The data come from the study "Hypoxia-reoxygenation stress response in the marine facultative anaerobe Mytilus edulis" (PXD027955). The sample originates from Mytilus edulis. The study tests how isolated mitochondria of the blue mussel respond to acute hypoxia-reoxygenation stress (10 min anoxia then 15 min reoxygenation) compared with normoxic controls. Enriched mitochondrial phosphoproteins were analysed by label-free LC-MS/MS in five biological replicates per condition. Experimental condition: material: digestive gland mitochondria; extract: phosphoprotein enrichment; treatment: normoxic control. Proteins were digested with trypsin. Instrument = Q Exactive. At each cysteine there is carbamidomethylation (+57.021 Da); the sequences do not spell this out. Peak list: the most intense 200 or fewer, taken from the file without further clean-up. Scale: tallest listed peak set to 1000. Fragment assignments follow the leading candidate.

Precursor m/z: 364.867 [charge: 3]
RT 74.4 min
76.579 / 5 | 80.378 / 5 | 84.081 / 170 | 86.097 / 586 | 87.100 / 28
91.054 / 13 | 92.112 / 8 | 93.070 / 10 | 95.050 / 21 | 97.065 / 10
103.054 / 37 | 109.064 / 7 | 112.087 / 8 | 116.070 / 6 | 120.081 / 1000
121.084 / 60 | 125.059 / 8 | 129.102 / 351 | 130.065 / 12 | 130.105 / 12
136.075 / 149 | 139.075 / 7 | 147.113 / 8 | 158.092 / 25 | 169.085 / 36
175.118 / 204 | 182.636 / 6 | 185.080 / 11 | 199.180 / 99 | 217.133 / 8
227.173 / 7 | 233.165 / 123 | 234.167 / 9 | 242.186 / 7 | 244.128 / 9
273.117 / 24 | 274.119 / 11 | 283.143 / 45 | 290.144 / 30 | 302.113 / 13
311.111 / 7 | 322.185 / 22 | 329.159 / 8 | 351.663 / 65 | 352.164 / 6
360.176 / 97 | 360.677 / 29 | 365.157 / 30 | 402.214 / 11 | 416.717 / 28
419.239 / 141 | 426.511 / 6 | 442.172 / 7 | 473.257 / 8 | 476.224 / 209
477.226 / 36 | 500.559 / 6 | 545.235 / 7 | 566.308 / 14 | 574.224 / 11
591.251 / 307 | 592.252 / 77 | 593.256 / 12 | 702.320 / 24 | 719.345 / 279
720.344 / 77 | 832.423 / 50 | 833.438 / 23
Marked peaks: 175.118 (y1), 290.144 (y2), 476.224 (y3), 591.251 (y4), 719.345 (y5), 360.176 (y5++), 832.423 (y6), 416.717 (y6++), 473.257 (y7++), 158.092 (y1-NH3), 273.117 (y2-NH3), 574.224 (y4-NH3), 702.320 (y5-NH3), 351.663 (y5-NH3++), 233.165 (a2), 199.180 (II-CO internal), 227.173 (II internal), 242.186 (IK internal), 244.128 (KD internal), 274.119 (DW-CO internal), 302.113 (DW internal), 545.235 (KDWD internal), 84.081 (imm(K-NH3)), 86.097 (imm(L/I)), 112.087 (imm(R-NH3)), 120.081 (imm(F)), 87.100 (imm(L/I) isotope), 121.084 (imm(F) isotope), 234.167 (a2 isotope), 352.164 (y5-NH3++ isotope), 360.677 (y5++ isotope), 477.226 (y3 isotope), 592.252 (y4 isotope), 593.256 (y4 2nd isotope), 720.344 (y5 isotope)
Candidates:
  FIIKDWDR, 99%
Elemental formula: C52H77N13O13; Share of listed intensity explained: 78%; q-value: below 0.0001; Precursor neutral mass: 1091.579 Da